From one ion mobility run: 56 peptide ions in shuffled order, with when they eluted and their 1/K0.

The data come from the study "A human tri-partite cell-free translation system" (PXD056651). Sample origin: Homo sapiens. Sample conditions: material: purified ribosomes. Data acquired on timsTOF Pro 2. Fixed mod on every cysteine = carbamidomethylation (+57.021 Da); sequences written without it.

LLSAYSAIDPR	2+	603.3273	61.3	0.935
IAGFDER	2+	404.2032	30.8	0.751
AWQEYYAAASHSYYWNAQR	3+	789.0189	71.4	1.009
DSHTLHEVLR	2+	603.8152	25.0	0.920
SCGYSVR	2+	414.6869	14.0	0.752
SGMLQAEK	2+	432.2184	18.6	0.781
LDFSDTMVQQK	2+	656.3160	57.9	0.944
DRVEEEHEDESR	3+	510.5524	8.9	0.783
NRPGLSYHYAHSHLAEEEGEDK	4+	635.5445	25.5	0.861
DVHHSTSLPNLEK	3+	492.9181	30.4	0.775
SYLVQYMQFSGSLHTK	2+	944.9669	75.8	1.189
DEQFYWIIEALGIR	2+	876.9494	105.9	1.066
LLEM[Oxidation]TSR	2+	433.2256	17.9	0.770
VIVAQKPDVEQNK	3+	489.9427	25.3	0.711
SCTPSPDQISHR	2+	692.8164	21.0	0.959
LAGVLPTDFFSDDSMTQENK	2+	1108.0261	98.6	1.219
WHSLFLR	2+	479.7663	57.1	0.831
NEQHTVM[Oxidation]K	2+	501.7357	4.8	0.804
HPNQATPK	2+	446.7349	6.2	0.780
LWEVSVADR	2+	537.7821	59.8	0.885
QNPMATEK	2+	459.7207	11.9	0.772
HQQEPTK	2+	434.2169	1.7	0.760
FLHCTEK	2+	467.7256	11.5	0.816
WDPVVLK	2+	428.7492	62.8	0.766
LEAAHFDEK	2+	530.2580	21.6	0.866
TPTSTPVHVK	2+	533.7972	17.2	0.856
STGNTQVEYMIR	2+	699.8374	48.8	0.981
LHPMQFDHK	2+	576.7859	21.3	0.903
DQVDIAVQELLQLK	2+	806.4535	104.7	1.111
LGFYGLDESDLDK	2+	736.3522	78.9	1.007
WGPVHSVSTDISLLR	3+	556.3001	76.0	0.783
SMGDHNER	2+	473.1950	4.7	0.796
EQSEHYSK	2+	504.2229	5.3	0.809
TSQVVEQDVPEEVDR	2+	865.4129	45.3	1.056
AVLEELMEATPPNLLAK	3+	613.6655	104.0	0.806
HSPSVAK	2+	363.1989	5.8	0.755
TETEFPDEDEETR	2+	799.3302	35.3	0.992
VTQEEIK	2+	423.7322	13.1	0.774
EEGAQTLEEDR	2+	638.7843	21.4	0.913
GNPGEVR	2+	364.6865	0.4	0.725
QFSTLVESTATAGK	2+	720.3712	53.7	0.975
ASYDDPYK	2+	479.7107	21.7	0.804
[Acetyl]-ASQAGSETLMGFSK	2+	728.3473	53.3	0.994
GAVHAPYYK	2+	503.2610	20.6	0.869
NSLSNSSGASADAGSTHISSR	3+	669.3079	20.7	0.945
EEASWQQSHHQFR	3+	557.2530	19.6	0.816
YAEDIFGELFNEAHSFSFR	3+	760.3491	104.6	0.917
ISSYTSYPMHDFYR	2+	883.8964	59.4	1.128
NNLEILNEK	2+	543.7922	47.6	0.861
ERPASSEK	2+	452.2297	0.8	0.784
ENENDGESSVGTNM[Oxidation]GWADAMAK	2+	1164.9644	55.1	1.193
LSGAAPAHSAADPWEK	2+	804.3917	35.8	1.055
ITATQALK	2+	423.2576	25.9	0.768
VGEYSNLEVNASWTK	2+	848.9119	65.6	1.070
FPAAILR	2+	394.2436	58.6	0.753
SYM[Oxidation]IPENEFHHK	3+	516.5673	34.1	0.746